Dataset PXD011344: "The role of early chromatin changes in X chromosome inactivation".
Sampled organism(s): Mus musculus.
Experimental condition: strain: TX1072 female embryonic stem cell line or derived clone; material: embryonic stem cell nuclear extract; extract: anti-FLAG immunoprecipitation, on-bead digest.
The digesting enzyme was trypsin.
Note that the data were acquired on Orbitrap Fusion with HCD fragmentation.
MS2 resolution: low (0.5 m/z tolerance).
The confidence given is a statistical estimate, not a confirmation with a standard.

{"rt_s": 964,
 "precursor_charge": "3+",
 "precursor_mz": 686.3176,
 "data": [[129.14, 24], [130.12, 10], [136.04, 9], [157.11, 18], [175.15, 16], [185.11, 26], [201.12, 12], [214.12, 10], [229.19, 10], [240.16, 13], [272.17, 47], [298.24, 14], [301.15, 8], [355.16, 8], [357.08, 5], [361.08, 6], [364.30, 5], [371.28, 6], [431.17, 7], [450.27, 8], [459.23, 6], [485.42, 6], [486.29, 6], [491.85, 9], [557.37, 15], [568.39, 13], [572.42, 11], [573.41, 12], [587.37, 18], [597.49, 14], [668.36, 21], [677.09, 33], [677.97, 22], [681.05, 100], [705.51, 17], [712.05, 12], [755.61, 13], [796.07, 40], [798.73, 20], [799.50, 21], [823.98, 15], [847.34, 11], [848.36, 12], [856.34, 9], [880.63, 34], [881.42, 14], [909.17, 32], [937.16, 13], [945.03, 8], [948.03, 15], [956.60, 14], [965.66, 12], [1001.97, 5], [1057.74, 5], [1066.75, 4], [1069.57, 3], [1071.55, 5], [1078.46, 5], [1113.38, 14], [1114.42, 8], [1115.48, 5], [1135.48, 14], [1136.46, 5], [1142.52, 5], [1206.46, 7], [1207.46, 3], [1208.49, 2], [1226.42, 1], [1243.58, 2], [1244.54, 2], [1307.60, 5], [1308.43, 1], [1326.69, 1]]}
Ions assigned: imm. Y 136.04, a2+ or y1-H2O+ 157.11, y1+ 175.15, b2+ 185.11, b3+ 298.24, y4+ 450.27, y10++ 568.39, y5+ 587.37, y14++ 755.61, y15++ 798.73, b16++ 848.36, y16++ 880.63, y17++ 937.16, b11+ 1066.75, y9+ 1078.46, y10+ 1135.48, y10+ M+1 1136.46, y11+ 1206.46, y11+ M+1 1207.46, y12+ 1307.60, y12+ M+1 1308.43
Likeliest peptide: ALIYSTTTAGSQM(+15.99)EHSGMR
Probability correct: 99%
Theoretical neutral mass: 2055.9354 Da | Precursor error: -2.1 ppm | Matched intensity: 27% | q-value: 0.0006 | Protein: Pleckstrin homology domain-containing family A member 7 (Plekha7, Q3UIL6) | Neutral mass: 2055.931 Da | Stretches of unproven order: A1-L2, Q12-E14, G17-M18